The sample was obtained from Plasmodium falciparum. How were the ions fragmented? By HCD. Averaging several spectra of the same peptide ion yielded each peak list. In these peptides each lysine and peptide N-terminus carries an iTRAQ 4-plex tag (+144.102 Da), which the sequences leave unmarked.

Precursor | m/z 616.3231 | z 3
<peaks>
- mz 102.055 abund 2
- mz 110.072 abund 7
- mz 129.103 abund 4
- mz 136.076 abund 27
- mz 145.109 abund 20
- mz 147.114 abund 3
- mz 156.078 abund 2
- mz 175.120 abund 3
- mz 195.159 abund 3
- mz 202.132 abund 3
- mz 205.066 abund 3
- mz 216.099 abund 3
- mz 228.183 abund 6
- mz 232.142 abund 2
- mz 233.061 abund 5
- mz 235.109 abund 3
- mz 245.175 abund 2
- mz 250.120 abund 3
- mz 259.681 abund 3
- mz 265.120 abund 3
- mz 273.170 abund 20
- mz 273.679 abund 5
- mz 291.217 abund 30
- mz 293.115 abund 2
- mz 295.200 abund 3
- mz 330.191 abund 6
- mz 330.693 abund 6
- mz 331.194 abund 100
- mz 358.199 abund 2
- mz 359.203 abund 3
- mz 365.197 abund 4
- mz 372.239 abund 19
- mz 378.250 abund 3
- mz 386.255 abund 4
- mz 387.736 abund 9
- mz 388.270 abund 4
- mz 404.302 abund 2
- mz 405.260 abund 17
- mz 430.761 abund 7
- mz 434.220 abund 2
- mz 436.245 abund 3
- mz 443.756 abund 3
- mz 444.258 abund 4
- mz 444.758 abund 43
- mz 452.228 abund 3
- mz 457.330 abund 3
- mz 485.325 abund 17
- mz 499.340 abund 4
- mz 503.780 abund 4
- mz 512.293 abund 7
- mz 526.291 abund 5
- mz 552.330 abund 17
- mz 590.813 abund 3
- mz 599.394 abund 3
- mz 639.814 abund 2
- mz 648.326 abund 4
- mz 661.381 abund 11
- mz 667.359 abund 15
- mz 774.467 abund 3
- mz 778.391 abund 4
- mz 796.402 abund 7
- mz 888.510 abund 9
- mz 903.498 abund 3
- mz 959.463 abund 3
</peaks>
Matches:
1) KEDINYEDFNK: confident
Calculated monoisotopic mass: 1845.9474 Da; Bonds covered: 9 of 10
Fragment assignments:
<peaks>
- mz 102.055 abund 2 = immonium E
- mz 110.072 abund 7 = ?
- mz 129.103 abund 4 = ?
- mz 136.076 abund 27 = immonium Y
- mz 145.109 abund 20 = intact tag
- mz 147.114 abund 3 = ?
- mz 156.078 abund 2 = ?
- mz 175.120 abund 3 = ?
- mz 195.159 abund 3 = ?
- mz 202.132 abund 3 = ?
- mz 205.066 abund 3 = ?
- mz 216.099 abund 3 = ?
- mz 228.183 abund 6 = ?
- mz 232.142 abund 2 = ?
- mz 233.061 abund 5 = ?
- mz 235.109 abund 3 = ?
- mz 245.175 abund 2 = ?
- mz 250.120 abund 3 = ?
- mz 259.681 abund 3 = ?
- mz 265.120 abund 3 = int YE-28
- mz 273.170 abund 20 = ?
- mz 273.679 abund 5 = b2(2+)
- mz 291.217 abund 30 = y1
- mz 293.115 abund 2 = int YE
- mz 295.200 abund 3 = ?
- mz 330.191 abund 6 = ?
- mz 330.693 abund 6 = ?
- mz 331.194 abund 100 = b3(2+)
- mz 358.199 abund 2 = ?
- mz 359.203 abund 3 = ?
- mz 365.197 abund 4 = ?
- mz 372.239 abund 19 = ?
- mz 378.250 abund 3 = ?
- mz 386.255 abund 4 = ?
- mz 387.736 abund 9 = b4(2+)
- mz 388.270 abund 4 = ?
- mz 404.302 abund 2 = ?
- mz 405.260 abund 17 = y2
- mz 430.761 abund 7 = ?
- mz 434.220 abund 2 = ?
- mz 436.245 abund 3 = b5-17(2+)
- mz 443.756 abund 3 = ?
- mz 444.258 abund 4 = ?
- mz 444.758 abund 43 = b5(2+)
- mz 452.228 abund 3 = ?
- mz 457.330 abund 3 = ?
- mz 485.325 abund 17 = ?
- mz 499.340 abund 4 = ?
- mz 503.780 abund 4 = ?
- mz 512.293 abund 7 = ?
- mz 526.291 abund 5 = b6(2+)
- mz 552.330 abund 17 = y3
- mz 590.813 abund 3 = b7(2+)
- mz 599.394 abund 3 = ?
- mz 639.814 abund 2 = b8-17(2+)
- mz 648.326 abund 4 = b8(2+)
- mz 661.381 abund 11 = b3
- mz 667.359 abund 15 = y4
- mz 774.467 abund 3 = b4
- mz 778.391 abund 4 = y5-18
- mz 796.402 abund 7 = y5
- mz 888.510 abund 9 = b5
- mz 903.498 abund 3 = ?
- mz 959.463 abund 3 = y6
</peaks>